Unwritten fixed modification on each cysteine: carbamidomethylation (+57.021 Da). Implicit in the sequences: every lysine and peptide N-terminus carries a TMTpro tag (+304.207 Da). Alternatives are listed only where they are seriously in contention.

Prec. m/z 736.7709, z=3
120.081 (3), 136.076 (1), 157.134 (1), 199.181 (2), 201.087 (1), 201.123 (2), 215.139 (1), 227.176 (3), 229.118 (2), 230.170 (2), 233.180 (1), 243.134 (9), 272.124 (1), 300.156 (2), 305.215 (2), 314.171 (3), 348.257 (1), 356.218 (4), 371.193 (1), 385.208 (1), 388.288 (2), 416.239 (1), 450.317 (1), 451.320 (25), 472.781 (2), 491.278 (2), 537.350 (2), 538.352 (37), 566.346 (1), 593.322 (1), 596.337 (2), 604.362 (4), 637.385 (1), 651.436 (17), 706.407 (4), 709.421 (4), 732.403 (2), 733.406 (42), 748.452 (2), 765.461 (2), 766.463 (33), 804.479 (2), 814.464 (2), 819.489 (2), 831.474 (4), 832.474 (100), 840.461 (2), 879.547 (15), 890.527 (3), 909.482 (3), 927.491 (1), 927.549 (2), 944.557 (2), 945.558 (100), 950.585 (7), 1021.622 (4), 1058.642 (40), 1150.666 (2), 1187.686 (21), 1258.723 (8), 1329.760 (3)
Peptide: GELEVLLEAAIDLSK
Match probability: 99%
Next best: none in contention
Modified residues: only the fixed ones
Chemical formula: C87[13C]14H172N18[15N]4O31
Calculated mass: 2207.2910 Da
Precursor error: -0.1 ppm
Share of listed intensity explained: 90%
Bond coverage: 13 of 14
Taxon: Rattus norvegicus
Residues whose order the peaks leave open: G1-E2
Ions assigned: 945.558 b6, 832.474 b5, 733.406 b4, 1058.642 b7, 538.352 y2, 766.463 y4, 451.320 y1, 1187.686 b8, 651.436 y3, 879.547 y5, 243.134 internal-EL, 1258.723 b9, 950.585 y6, 356.218 internal-LLE, 1021.622 y7, 604.362 b3, 314.171 internal-LEA, 1329.760 b10, 227.176 internal-LL, 305.215 tag ion, 1150.666 y8, 927.549 b6-H2O, 804.479 a5, 229.118 internal-EV, 748.452 y4-H2O, 491.278 b2, 300.156 internal-AID, 199.181 internal-LL-CO, 814.464 b5-H2O, 201.123 internal-LS, 371.193 internal-AAID, 201.087 internal-EA, 385.208 internal-LEAA, 272.124 internal-EAA, 215.139 internal-EL-CO

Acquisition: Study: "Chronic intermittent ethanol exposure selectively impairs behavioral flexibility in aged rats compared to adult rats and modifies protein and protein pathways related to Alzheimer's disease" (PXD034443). Species of origin: Rattus norvegicus. The sample: material: hippocampus; time: aged (70 weeks old at start); tmt mix: ethanol gavage and water gavage rats; fraction: 4. The proteins had been digested by trypsin. Mass spectrometer: Q Exactive HF.